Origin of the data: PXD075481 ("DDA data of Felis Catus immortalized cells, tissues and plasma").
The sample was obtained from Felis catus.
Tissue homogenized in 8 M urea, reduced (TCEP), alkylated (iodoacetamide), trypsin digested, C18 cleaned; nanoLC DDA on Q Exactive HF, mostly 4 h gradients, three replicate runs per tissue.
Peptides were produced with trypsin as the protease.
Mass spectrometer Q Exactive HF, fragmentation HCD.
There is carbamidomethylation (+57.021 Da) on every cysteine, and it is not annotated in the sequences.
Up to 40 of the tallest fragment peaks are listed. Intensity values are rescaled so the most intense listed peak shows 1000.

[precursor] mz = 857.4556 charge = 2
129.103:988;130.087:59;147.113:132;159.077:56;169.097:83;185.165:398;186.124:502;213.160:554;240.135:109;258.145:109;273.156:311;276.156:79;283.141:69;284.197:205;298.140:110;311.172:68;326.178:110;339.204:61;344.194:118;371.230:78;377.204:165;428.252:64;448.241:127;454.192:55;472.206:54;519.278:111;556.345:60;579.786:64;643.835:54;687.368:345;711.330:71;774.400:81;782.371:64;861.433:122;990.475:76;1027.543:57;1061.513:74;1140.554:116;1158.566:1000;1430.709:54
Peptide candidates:
  VLASGKPAESSPAAATEK - 99%
Mods: none; Chemical formula: C73H124N20O27; Monoisotopic mass: 1712.8945 Da; Mass error: +1.3 ppm; Matched intensity: 94%; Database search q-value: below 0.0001
Fragment ions:
129.103:988 y1-H2O;130.087:59 y1-NH3;147.113:132 y1;159.077:56 int. AS;169.097:83 int. PA;185.165:398 a2;186.124:502 int. GK;213.160:554 b2;240.135:109 int. PAA;258.145:109 y2-H2O;273.156:311 int. SGK;276.156:79 y2;283.141:69 unknown;284.197:205 b3;298.140:110 int. PAE;311.172:68 int. PAAA;326.178:110 unknown;339.204:61 unknown;344.194:118 int. ASGK;371.230:78 b4;377.204:165 y3;428.252:64 b5;448.241:127 y4;454.192:55 unknown;472.206:54 int. PAESS;519.278:111 y5;556.345:60 b6;579.786:64 y12++;643.835:54 y13++;687.368:345 y7;711.330:71 unknown;774.400:81 y8;782.371:64 unknown;861.433:122 y9;990.475:76 y10;1027.543:57 b11;1061.513:74 y11;1140.554:116 y12-H2O;1158.566:1000 y12;1430.709:54 y15